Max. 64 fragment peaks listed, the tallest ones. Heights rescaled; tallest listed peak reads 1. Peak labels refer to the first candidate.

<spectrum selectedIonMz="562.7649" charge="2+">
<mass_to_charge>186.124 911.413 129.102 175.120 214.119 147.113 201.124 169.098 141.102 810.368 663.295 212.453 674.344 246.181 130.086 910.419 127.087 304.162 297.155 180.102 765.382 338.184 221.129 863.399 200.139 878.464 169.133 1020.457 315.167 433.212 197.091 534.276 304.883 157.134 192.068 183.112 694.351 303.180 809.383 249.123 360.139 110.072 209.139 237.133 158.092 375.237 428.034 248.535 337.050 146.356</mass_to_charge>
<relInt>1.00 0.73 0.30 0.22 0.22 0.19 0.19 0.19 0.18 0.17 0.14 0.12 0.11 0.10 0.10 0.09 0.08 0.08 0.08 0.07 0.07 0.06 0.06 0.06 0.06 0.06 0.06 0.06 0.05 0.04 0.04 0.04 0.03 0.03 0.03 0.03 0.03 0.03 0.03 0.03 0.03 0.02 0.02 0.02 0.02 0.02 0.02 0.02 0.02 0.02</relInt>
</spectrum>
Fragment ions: y_1 175.120 | y_2 304.162 | y_5 663.295 | y_6 810.368 | y_7 911.413 | b_2 214.119 | b_3 315.167 | y_1-NH3 158.092 | b_2-NH3 197.091 | b_3-H2O 297.155 | a_2 186.124 | VT-H2O internal 183.112 | VT internal 201.124 | TF-CO internal 221.129 | TF internal 249.123 | TEE internal 360.139
Candidates:
1) NVTFTEEQ(deam)R, almost certain, 98%
Molecular formula: C47H73N13O19
Monoisotopic mass: 1123.5146 Da
Bond coverage: 5 of 8
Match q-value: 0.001
Observed mass: 1123.515 Da
Order taken from the database: N1-V2, T5-E7

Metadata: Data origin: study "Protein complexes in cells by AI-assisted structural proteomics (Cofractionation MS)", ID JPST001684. In terms of species, the sample is from Bacillus subtilis subsp. subtilis str. 168. Experimental condition: strain: 168. Enzyme used for proteolysis: trypsin. Data acquired on Q Exactive.